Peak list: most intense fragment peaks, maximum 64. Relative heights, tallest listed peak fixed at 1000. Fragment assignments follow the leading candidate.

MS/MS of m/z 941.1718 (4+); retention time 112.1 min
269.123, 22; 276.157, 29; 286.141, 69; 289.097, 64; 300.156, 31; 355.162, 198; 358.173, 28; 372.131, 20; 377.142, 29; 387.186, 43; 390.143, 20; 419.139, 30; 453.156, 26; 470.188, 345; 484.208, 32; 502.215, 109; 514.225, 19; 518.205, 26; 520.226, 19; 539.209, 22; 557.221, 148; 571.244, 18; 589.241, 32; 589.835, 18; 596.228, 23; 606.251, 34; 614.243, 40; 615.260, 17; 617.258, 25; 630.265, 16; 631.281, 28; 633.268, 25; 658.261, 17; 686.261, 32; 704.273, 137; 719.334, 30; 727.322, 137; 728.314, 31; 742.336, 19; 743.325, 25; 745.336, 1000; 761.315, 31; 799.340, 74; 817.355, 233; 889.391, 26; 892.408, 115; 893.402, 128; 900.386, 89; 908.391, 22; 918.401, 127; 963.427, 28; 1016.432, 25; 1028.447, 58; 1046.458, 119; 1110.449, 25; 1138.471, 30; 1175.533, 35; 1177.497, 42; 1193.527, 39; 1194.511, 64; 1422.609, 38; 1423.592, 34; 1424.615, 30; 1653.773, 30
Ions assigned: y(3) (276.157); b(3) (286.141); int. C(+57.02)Q (289.097); int. PQE (355.162); int. GTQA (358.173); int. C(+57.02)QT-H2O (372.131); b(4) (387.186); int. C(+57.02)QT (390.143); int. TDSD (419.139); int. PQED (470.188); b(5)-H2O (484.208); b(5) (502.215); y(5) (520.226); int. PQEDS (557.221); b(6)-H2O (571.244); b(6) (589.241); int. PQEDSG (614.243); y(6)-H2O (630.265); b(7)-H2O (686.261); b(7) (704.273); y(7)-H2O (727.322); y(7)-NH3 (728.314); y(7) (745.336); b(8)-H2O (799.340); b(8) (817.355); y(8) (892.408); b(9)-H2O (900.386); b(9) (918.401); y(9) (963.427); b(10)-H2O (1028.447); b(10) (1046.458); b(11)-H2O (1175.533); b(11) (1193.527); b(13) (1422.609)
Likeliest peptide: ADVTDSDLTQFNDIC(+57.02)QTWSDSLGTQAFPQEDSGI [fairly confident]
Mods: carbamidomethylation on C15 | Formula: C159H237N41O63S | Monoisotopic mass: 3760.6323 Da | Precursor mass error: +6.9 ppm | Protein match: laccase (SMACR_03641, A0A8S8ZFG7) | Residues: 564-597 | Organism: Sordaria macrospora | Precursor neutral mass: 3760.658 Da | Order not fixed by the main ion series: A1-V3, N12-D13, I14-Q25, P28-Q29, E30-D31, S32-I34

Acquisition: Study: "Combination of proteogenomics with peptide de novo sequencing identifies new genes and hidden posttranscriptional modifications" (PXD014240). Derived from Sordaria macrospora. Recorded for this sample: strain: R19027 (wild type); genotype: wild type; genome: PRJNA391581; material: mycelium; time: 7 days; medium: BMM liquid medium; method: trypsin digestion, pH 8. Peptides were generated by digestion with trypsin.